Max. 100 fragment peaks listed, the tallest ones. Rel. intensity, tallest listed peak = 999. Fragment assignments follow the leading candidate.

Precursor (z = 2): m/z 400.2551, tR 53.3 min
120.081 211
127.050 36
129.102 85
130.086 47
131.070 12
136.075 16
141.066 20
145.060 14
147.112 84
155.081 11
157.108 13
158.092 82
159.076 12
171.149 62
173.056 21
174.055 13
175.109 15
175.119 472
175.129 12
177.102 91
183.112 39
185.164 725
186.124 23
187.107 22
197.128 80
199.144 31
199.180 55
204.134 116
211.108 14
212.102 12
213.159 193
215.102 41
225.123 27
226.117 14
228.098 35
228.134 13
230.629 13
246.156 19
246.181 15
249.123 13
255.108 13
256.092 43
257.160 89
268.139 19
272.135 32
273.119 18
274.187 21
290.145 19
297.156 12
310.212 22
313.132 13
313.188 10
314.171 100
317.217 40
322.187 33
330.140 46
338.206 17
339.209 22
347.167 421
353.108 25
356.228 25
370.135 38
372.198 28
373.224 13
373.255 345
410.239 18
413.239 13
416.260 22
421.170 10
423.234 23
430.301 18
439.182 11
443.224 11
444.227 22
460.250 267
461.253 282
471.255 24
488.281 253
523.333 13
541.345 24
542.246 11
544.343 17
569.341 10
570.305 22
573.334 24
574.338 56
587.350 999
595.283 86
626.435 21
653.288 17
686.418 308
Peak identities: 175.119 [y1]; 274.187 [y2]; 373.255 [y3]; 488.281 [y4]; 587.350 [y5]; 686.418 [y6]; 213.159 [b2]; 157.108 [y1-H2O]; 158.092 [y1-NH3]; 257.160 [y2-NH3]; 356.228 [y3-NH3]; 471.255 [y4-NH3]; 569.341 [y5-H2O]; 185.164 [a2]; 171.149 [internal VV-CO]; 187.107 [internal VD-CO]; 199.144 [internal VV]; 215.102 [internal VD]; 314.171 [internal VVD]; 413.239 [internal VVDV]
Call: IVVDVVR - high, 99%
Precursor error: -0.9 ppm; Residues whose order the peaks leave open: none

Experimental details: The sample comes from Marchantia polymorpha. The digest was prepared with trypsin. Measured on Orbitrap Exploris 480 (HCD).